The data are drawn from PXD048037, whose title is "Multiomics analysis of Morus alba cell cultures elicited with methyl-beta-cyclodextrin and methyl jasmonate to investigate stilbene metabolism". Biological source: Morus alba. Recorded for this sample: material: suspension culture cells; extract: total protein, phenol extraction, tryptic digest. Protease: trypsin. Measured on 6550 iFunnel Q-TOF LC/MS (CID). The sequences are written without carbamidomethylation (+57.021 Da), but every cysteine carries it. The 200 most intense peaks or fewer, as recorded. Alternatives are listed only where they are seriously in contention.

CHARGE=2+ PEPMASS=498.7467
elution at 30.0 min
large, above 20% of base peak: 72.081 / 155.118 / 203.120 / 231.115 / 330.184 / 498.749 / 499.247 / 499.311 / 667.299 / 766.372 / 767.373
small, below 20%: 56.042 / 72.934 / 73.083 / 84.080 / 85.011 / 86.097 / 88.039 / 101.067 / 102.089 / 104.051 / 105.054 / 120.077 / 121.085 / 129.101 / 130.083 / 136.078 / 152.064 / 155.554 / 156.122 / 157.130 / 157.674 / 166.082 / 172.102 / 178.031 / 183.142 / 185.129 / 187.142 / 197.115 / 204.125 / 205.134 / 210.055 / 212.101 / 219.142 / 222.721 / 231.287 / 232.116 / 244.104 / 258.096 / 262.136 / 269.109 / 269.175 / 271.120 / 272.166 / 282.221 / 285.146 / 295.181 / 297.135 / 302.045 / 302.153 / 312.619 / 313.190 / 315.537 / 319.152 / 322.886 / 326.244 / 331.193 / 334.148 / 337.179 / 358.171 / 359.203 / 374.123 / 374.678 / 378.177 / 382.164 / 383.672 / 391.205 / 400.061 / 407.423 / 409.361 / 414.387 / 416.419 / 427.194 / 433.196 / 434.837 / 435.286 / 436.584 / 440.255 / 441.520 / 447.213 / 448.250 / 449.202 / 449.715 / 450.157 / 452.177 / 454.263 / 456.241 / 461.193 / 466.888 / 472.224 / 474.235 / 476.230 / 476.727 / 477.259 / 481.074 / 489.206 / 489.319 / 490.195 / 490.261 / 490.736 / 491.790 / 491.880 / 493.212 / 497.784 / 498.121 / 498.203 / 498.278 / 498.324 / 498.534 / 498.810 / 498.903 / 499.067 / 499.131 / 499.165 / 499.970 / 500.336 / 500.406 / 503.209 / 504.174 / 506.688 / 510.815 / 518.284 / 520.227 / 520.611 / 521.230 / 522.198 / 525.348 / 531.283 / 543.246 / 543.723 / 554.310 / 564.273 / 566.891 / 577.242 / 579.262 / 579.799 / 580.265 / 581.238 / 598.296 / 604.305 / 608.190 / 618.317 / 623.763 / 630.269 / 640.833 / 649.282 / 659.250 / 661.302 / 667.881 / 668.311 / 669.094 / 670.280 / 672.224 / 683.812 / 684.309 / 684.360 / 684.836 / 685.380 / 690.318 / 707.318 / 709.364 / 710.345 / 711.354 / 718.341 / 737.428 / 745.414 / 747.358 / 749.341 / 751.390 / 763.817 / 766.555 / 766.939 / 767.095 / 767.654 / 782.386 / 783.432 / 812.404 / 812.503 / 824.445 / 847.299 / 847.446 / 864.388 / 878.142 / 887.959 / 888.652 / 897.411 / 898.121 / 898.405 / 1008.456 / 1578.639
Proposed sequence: VMVFSNGDK (prob. 0.99)
Elemental formula: C43H69N11O14S
Theoretical neutral mass: 995.4746 Da
Bonds covered: 6 of 8
From protein: Glucosidase 2 subunit beta (L484_005066, W9RVQ3)
Residues: 535-543
Observed mass: 995.479 Da
Order taken from the database: N6-G7, D8-K9
Labelled peaks: y2 (262.136), y4 (433.196), y5 (520.227), y6 (667.299), y6++ (334.148), y7 (766.372), y8 (897.411), y8++ (449.202), b2 (231.115), b3 (330.184), b4 (477.259), b5 (564.273), y1-H2O (129.101), y1-NH3 (130.083), y5-NH3 (503.209), y6-H2O (649.282), y7-NH3 (749.341), y7-H2O++ (374.678), b6-NH3 (661.302), a2 (203.120), immonium V (72.081), immonium K-NH3 (84.080), immonium D (88.039), immonium M (104.051), immonium V 13C (73.083), a2 13C (204.125), b2 13C (232.116), y5 13C (521.230)